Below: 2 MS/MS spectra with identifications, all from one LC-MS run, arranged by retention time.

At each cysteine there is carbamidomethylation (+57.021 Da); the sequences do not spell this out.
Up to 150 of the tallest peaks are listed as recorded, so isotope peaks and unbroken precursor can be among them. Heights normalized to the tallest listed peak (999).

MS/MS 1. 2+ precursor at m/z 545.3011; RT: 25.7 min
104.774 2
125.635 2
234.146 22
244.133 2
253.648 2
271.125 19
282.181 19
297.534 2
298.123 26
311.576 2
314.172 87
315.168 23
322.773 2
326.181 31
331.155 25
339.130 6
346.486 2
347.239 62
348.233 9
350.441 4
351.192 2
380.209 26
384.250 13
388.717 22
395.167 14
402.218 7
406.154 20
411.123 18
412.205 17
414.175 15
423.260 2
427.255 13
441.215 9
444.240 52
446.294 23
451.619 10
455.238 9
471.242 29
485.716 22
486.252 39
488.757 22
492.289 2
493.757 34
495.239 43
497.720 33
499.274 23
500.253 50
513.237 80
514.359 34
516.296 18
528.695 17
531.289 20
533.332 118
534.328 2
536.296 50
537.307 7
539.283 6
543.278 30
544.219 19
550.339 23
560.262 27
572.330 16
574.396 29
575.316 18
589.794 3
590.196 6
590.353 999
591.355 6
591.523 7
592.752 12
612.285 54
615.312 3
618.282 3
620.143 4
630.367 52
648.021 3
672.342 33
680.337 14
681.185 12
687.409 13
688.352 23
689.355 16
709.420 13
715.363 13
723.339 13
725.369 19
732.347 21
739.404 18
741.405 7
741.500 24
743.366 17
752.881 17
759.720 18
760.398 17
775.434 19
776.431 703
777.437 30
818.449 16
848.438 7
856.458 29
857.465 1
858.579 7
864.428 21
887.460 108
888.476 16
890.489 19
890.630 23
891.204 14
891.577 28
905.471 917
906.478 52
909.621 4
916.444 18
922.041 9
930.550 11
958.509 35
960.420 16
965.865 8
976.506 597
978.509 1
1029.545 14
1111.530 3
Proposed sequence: LAEWGSVISK - 99%
Elemental formula: C50H80N12O15; Observed mass: 1088.588 Da
Matched peaks: 590.353 y6+ | 905.471 y8+ | 776.431 y7+ | 976.506 y9+ | 533.332 y5+ | 887.460 y8-H2O+ | 314.172 b3+ | 906.478 y8+ isotope | 444.240 y8-H2O++ | 500.253 b4+ | 536.296 parent-H2O++ | 958.509 y9-H2O+ | 777.437 y7+ isotope | 856.458 b8+ | 380.209 y7-NH3++ | 446.294 y4+ | 234.146 y2+ | 388.717 y7++ | 488.757 y9++ | 725.369 b7-H2O+ | 516.296 y5-NH3+ | 743.366 b7+ | 572.330 y6-H2O+ | 591.355 y6+ isotope | 857.465 b8+ isotope

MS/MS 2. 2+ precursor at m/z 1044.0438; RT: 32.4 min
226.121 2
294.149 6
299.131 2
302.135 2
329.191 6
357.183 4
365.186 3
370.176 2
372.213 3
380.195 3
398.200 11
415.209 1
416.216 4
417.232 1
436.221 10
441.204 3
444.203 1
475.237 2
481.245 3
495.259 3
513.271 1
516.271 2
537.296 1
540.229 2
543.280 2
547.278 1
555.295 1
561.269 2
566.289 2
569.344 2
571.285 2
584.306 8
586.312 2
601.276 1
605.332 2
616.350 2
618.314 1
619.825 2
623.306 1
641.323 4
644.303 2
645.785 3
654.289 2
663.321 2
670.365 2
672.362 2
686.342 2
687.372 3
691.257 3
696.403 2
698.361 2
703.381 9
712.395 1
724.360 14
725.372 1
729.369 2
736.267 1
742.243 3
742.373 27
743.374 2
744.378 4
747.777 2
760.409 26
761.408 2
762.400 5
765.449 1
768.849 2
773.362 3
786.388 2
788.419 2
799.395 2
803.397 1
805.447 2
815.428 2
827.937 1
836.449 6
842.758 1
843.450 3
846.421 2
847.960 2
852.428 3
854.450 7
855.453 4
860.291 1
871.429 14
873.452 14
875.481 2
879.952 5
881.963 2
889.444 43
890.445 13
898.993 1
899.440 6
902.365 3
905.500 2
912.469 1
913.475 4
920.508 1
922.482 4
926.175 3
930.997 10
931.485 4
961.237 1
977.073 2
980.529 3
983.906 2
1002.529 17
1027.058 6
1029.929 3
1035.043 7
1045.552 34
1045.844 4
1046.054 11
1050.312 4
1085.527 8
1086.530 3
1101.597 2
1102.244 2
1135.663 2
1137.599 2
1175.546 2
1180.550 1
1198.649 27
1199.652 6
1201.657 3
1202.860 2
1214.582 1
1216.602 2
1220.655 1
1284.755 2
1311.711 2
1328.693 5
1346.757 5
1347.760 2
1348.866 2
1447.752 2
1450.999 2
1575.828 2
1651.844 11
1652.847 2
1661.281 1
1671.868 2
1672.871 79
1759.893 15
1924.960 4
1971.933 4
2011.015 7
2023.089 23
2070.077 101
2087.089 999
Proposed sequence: VQTSPAGTFPVELGPAVAAM[Oxidation]K - 90%
Elemental formula: C93H151N23O29S; Observed mass: 2086.073 Da
Matched peaks: 2087.089 parent+ | 889.444 b9+ | 1198.649 y12+ | 742.373 b8+ | 760.409 y8+ | 1002.529 y10+ | 871.429 b9-H2O+ | 724.360 b8-H2O+ | 890.445 b9+ isotope | 398.200 b4-H2O+ | 1651.844 b17+ | 436.221 y4+ | 703.381 y7+ | 584.306 b6+ | 1035.043 parent-H2O++ | 294.149 y2+ | 1199.652 y12+ isotope | 836.449 y17++ | 1328.693 y13-NH3+ | 879.952 y18++ | 641.323 b7+ | 416.216 b4+ | 365.186 y3+ | 495.259 b5-H2O+ | 696.403 y8-CH4SO+ | 1101.597 y11+ | 566.289 b6-H2O+ | 743.374 b8+ isotope | 761.408 y8+ isotope | 1671.868 y17+ | 847.960 y18-CH4SO++ | 686.342 y7-NH3+ | 1652.847 b17+ isotope | 827.937 y17-NH3++ | 513.271 b5+ | 623.306 b7-H2O+

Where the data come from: Sample species: Phytophthora nicotianae. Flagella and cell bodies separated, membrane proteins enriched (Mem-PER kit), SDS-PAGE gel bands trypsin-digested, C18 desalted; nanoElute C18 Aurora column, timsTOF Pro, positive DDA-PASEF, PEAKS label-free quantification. The proteins had been digested by trypsin. MS used: timsTOF Pro.